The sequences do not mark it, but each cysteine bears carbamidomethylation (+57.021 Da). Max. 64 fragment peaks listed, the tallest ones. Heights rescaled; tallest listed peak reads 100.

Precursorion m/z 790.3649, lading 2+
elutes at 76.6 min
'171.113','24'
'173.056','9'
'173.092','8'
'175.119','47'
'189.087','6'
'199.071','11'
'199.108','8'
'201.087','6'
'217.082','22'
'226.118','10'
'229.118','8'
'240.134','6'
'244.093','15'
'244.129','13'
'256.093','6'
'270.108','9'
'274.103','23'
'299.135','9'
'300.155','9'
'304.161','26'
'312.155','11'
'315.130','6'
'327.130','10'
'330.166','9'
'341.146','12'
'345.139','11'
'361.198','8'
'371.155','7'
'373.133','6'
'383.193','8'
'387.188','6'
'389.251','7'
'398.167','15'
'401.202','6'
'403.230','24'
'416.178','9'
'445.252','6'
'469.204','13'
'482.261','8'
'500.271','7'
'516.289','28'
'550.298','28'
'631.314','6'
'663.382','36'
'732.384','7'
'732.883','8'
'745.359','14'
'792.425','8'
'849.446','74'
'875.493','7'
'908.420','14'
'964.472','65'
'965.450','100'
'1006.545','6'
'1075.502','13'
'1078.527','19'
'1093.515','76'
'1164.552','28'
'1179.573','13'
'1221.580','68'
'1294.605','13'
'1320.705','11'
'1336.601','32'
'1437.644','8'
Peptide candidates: {"AATDGAEDGELFVER": "secure"}
PTMs: none
Chemical formula: C66H102N18O27
Calculated monoisotopic mass: 1578.7162 Da
Error: -0.6 ppm
Backbone bonds with an ion: 13 of 14
Protein's organism: Ruegeria pomeroyi
Precursor neutral mass: 1578.715 Da
Residues whose order the peaks leave open: none
Explained peaks: y1 at 175.119 | y2 at 304.161 | y3 at 403.230 | y4 at 550.298 | y5 at 663.382 | y6 at 792.425 | y7 at 849.446 | y8 at 964.472 | y9 at 1093.515 | y10 at 1164.552 | y11 at 1221.580 | y12 at 1336.601 | y13 at 1437.644 | b3 at 244.129 | b5 at 416.178 | y9-H2O at 1075.502 | b3-H2O at 226.118 | b4-H2O at 341.146 | b5-H2O at 398.167 | b6-H2O at 469.204 | int DG at 173.056 | int AT at 173.092 | int TD-CO at 189.087 | int TD-H2O at 199.071 | int AE at 201.087 | int TD at 217.082 | int VE at 229.118 | int DGA at 244.093 | int TDG-H2O at 256.093 | int TDG at 274.103 | int GEL at 300.155 | int ATDG at 345.139 | int DGAE at 373.133
Probable second peptide in the scan: VALDTIGYNDAGNVR [z=2] - b2 at 171.113 | y4 at 445.252 | b5 at 500.271 | y5 at 516.289 | y6 at 631.314 | y7 at 745.359 | y8 at 908.420 | y10 at 1078.527 | y11 at 1179.573 | y12 at 1294.605

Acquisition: Species in the dataset: Alteromonas macleodii and Ruegeria pomeroyi DSS-3. Conditions of this sample: strain: DSS-3; material: cells; medium: glucose + acetate. Protein cleavage by trypsin. Mass spectrometer: Orbitrap Fusion.